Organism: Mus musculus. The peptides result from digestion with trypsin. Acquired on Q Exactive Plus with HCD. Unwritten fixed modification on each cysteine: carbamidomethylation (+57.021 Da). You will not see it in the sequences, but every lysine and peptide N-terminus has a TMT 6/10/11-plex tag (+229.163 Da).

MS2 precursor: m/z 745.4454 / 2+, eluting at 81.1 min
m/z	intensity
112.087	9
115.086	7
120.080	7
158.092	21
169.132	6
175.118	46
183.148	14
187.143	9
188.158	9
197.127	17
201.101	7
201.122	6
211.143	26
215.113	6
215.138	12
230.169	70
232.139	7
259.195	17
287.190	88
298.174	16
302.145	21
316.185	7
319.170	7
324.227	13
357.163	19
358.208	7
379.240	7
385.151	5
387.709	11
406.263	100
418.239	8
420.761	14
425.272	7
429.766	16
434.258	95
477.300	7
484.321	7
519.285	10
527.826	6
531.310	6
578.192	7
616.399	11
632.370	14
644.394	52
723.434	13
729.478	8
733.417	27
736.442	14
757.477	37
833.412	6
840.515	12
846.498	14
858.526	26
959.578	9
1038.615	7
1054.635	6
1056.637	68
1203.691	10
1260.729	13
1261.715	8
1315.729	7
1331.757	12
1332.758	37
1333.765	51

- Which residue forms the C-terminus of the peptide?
  R = arginine.

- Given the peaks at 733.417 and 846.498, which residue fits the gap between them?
  Subtraction gives 113.081, which matches the residue mass of leucine or isoleucine (L/I) (113.084).

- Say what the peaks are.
  112.087,imm(R-NH3)
120.080,imm(F)
158.092,y1-NH3
175.118,y1
183.148,internal PL-CO
187.143,internal IT-CO
197.127,internal IT-H2O
201.122,internal TV
211.143,internal PL
215.113,y2-NH3
215.138,internal IT
230.169,tag ion
232.139,y2
259.195,a1
287.190,b1
298.174,internal TIT-H2O
302.145,y3-NH3
316.185,internal TIT
319.170,y3
324.227,internal PLI
358.208,y7-H2O++
406.263,a2
418.239,y4
425.272,internal PLIT
434.258,b2
519.285,y5
531.310,b3
616.399,a4
632.370,y6
644.394,b4
729.478,a5
733.417,y7
736.442,p-H2O++
757.477,b5
840.515,b6-H2O
846.498,y8
858.526,b6
959.578,y9
1054.635,b8-H2O
1056.637,y10

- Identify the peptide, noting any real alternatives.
  1. GFPLITITVSGR (prob. 99%)

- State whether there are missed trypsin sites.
  None.